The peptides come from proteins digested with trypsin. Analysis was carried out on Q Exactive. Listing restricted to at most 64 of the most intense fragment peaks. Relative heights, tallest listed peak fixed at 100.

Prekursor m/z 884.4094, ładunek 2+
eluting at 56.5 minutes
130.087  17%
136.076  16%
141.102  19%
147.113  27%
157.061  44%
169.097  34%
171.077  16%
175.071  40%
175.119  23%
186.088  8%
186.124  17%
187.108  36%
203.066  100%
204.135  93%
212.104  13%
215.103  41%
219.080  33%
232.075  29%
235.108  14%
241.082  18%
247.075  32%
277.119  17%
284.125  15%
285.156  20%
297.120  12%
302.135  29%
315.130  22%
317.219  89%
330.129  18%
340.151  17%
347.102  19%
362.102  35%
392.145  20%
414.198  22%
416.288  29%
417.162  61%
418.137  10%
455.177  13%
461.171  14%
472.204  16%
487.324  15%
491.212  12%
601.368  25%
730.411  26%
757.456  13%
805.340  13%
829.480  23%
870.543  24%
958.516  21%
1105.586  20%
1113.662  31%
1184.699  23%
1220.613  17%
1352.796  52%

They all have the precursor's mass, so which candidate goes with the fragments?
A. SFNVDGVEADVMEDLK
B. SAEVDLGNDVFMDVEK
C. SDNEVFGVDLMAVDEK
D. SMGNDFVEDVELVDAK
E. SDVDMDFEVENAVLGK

E, namely SDVDMDFEVENAVLGK. Matches (b and y ions) = 2 for A, 1 for B, 2 for C, 2 for D and 14 for E.

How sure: firm, 99%
Peaks accounted for:
147.113 y1 +K
204.135 y2 +G
317.219 y3 +L
416.288 y4 +V
487.324 y5 +A
601.368 y6 +N
730.411 y7 +E
829.480 y8 +V
958.516 y9 +E
1105.586 y10 +F
1220.613 y11 +D
203.066 b2 +SD
302.135 b3 +V
417.162 b4 +D
130.087 y1-NH3
186.124 y2-H2O
187.108 y2-NH3
284.125 b3-H2O
175.071 a2
186.088 NA internal
215.103 DV internal
219.080 DM-CO internal
247.075 DM internal
277.119 FE internal
285.156 NAV internal
297.120 ENA-H2O internal
315.130 ENA internal
330.129 DVD internal
362.102 DMD internal
392.145 DFE internal
414.198 VENA internal
461.171 DVDM internal
472.204 EVEN internal
491.212 DFEV internal